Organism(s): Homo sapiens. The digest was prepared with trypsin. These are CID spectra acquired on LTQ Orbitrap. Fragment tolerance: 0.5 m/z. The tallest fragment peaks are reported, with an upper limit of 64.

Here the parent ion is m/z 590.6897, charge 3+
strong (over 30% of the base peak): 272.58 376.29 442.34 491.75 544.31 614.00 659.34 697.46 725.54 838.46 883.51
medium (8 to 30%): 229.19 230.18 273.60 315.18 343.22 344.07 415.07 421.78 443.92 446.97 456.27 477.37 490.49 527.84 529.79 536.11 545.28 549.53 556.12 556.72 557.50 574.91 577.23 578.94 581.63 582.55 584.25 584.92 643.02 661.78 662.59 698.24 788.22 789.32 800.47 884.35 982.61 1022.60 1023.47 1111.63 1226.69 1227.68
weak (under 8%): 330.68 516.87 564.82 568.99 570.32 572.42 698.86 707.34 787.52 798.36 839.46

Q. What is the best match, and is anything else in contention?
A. (+229.16)-QIILWVEDPAK(+229.16) (confidence 0.98)

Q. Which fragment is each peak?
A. 272.58: y_3++ | 330.68: y_4++ | 376.29: y_1 | 442.34: b_5++ | 491.75: b_6++ | 544.31: y_3 | 545.28: y_3 13C | 584.25: b_3 | 614.00: b_8++ | 659.34: y_4 | 662.59: b_9++ | 697.46: b_4 | 707.34: y_10++ | 883.51: b_5 | 884.35: b_5 13C | 982.61: b_6 | 1111.63: b_7 | 1226.69: b_8 | 1227.68: b_8 13C

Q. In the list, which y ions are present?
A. y1, y3, y4 and y10.

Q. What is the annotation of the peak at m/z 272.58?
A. The signal at m/z 272.58 is annotated y_3++: the last 3 residues (PAK), charge 2+.

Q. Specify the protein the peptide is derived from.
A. Probable ATP-dependent RNA helicase DDX59 (DDX59, Q5T1V6), residues 419 to 429.